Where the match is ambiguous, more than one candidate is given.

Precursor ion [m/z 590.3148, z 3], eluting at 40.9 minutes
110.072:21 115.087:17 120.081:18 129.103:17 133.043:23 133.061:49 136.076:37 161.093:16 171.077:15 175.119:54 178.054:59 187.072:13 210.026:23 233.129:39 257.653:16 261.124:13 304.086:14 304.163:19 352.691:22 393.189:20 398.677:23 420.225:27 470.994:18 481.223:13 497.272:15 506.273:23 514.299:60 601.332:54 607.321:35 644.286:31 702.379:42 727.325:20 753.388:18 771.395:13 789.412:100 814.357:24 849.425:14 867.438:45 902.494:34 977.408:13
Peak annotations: 110.072 = immonium H, 136.076 = immonium Y, 175.119 = y1, 233.129 = internal-PY-CO, 257.653 = y4++, 261.124 = internal-PY, 304.163 = y2, 352.691 = b7++, 393.189 = b4, 497.272 = y4-NH3, 506.273 = b5, 514.299 = y4, 601.332 = y5, 607.321 = b6, 702.379 = y6, 771.395 = y7-H2O, 789.412 = y7, 849.425 = b8-H2O, 867.438 = b8, 902.494 = y8
Proposed sequence: PGTHLTPYLSTSPLER, 0.99
Modified residues: none
Error: +4.0 ppm
Bonds covered: 11 of 15
From protein: Histone deacetylase 4 (HDAC4, P56524)
Protein positions: 389-404
Measured neutral mass: 1767.923 Da
Cleavage: one end was not made by the enzyme
Order not shown by the fragments: P1-H4, P13-L14

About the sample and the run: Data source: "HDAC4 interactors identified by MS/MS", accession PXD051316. The sample was taken from Homo sapiens. Sample conditions: strain: SK-LMS-1; material: cell lysate; genotype: HDAC4-GFP expression; treatment: HDAC4-GFP pull-down (GFP-Trap beads); extract: immunoprecipitate, in-gel trypsin digest; method: nano LC-MS/MS, Top20 data-dependent acquisition. Proteolysis was carried out with trypsin. The fragments were produced by HCD.